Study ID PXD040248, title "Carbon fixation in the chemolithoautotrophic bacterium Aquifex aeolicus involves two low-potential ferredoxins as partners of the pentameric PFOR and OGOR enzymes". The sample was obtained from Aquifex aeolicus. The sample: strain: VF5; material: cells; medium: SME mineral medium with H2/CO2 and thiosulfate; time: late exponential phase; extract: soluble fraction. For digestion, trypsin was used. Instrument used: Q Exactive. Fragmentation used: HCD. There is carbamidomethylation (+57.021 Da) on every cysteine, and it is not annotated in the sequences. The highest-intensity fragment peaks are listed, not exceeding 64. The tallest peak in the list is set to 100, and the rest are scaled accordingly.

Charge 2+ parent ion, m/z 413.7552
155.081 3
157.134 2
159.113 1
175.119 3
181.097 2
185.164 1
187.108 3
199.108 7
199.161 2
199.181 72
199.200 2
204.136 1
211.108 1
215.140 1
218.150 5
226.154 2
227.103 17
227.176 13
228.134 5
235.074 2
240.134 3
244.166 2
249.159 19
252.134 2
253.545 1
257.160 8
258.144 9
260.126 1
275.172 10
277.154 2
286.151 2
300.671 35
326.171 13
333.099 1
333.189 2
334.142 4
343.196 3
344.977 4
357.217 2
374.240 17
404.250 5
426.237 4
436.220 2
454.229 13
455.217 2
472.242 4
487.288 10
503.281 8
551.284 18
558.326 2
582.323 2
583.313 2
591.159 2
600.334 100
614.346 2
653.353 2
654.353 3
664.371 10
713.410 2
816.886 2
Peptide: IIPEVQK
Certainty: firm, 99%
Runners-up: n/a
Modified residues: none | Matched intensity: 69% | Protein: 8-oxoguanine DNA glycosylase/AP lyase (ogg, O66612) | Taxon: Aquifex aeolicus | Neutral mass: 825.496 Da
Peak annotations: 199.108 -> internal PE-CO, 199.181 -> a2, 227.103 -> internal PE, 227.176 -> b2, 228.134 -> internal VQ, 257.160 -> y2-H2O, 258.144 -> y2-NH3, 275.172 -> y2, 300.671 -> y5^2+, 326.171 -> internal PEV, 357.217 -> y6^2+, 374.240 -> y3, 454.229 -> internal PEVQ, 503.281 -> y4, 582.323 -> y5-H2O, 583.313 -> y5-NH3, 600.334 -> y5